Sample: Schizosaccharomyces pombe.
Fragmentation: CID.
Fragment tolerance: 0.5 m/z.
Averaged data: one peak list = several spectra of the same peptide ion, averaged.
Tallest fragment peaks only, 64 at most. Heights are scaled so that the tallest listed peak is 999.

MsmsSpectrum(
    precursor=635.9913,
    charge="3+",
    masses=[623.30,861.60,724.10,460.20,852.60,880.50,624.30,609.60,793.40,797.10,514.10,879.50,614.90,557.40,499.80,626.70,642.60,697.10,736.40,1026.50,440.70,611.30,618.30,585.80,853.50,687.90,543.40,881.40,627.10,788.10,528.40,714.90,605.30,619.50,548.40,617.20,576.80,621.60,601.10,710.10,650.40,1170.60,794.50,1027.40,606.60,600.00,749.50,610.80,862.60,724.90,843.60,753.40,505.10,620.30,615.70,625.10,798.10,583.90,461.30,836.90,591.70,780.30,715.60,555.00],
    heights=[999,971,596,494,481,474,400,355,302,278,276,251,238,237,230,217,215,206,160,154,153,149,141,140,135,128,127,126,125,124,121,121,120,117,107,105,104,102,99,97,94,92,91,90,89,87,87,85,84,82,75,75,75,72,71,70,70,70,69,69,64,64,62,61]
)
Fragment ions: y4 = 460.20, y5 = 623.30, y6 = 736.40, y7 = 793.40, y12++ = 697.10, y13++ = 753.40, y14++ = 797.10, y15++ = 861.60, b7 = 780.30, b8 = 879.50, b9 = 1026.50, b10++ = 557.40, b11 = 1170.60, b11++ = 585.80, b12++ = 642.60, b13++ = 724.10, b15++ = 836.90, y5-H2O = 605.30, y10-H2O++ = 555.00, y15-H2O++ = 852.60, b10-H2O++ = 548.40, b11-H2O++ = 576.80, b13-H2O++ = 714.90, y8++ or b8++ = 440.70, y8 or b16++ = 880.50, y4 iso1 = 461.30, y5 iso1 = 624.30, y7 iso1 = 794.50, b9 iso1 = 1027.40
Peptide call: ALESLEHVFSGLYPESK (0.99)
Molecular formula: C87H132N20O28
Bonds covered: 12 of 16
Order not shown by the fragments: A1-L2, E6-H7, P14-E15, S16-K17